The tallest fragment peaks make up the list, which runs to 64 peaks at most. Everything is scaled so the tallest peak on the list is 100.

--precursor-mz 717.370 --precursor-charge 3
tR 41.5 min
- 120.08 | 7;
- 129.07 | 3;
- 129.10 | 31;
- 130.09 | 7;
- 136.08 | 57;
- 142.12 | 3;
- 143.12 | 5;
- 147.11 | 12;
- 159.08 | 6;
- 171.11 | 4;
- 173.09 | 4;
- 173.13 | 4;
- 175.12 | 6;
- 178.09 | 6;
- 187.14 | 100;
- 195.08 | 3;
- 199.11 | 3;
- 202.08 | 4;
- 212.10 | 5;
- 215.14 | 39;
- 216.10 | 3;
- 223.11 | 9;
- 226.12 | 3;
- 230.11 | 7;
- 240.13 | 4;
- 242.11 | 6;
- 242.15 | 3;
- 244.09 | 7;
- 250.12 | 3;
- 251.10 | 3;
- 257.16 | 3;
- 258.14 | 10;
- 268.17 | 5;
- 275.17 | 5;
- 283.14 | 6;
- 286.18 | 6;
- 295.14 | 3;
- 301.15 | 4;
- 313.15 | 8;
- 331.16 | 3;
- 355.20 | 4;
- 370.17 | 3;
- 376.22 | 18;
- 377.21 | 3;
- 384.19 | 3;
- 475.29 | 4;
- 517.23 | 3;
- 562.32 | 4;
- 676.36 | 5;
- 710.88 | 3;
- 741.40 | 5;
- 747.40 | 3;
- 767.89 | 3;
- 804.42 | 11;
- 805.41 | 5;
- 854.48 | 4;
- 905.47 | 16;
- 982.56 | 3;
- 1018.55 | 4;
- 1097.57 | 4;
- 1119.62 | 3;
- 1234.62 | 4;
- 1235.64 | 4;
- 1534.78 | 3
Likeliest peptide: TLASATADGKDTITGANSVTQK - 99%
Protein match: Methyl-accepting chemotaxis protein (TDE_0181, Q73RB0)
Position in protein: 469-490
Observed mass: 2149.088 Da
Assignments: 147.11: y1, 275.17: y2, 376.22: y3, 475.29: y4, 562.32: y5, 676.36: y6, 747.40: y7, 804.42: y8, 905.47: y9, 1018.55: y10, 1234.62: y12, 1534.78: y15, 767.89: y15(2+), 215.14: b2, 286.18: b3, 129.10: y1-H2O, 130.09: y1-NH3, 257.16: y2-H2O, 258.14: y2-NH3, 268.17: b3-H2O, 355.20: b4-H2O, 187.14: a2, 129.07: int GA, 159.08: int AS, 173.09: int AT, 202.08: int NS, 212.10: int TQ-H2O, 230.11: int TQ, 244.09: int ADG, 301.15: int DGK, 331.16: int ASAT

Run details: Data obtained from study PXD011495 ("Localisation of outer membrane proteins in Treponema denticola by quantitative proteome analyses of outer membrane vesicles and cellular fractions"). The sample was taken from Treponema denticola ATCC 35405. SDS-PAGE for 6 min, in-gel trypsin digestion, Orbitrap (Q Exactive) LC-MS/MS, label-free quantification with MaxQuant. The sample: strain: ATCC 35405. The proteins underwent trypsin digestion. Run on Q Exactive, fragmented with HCD.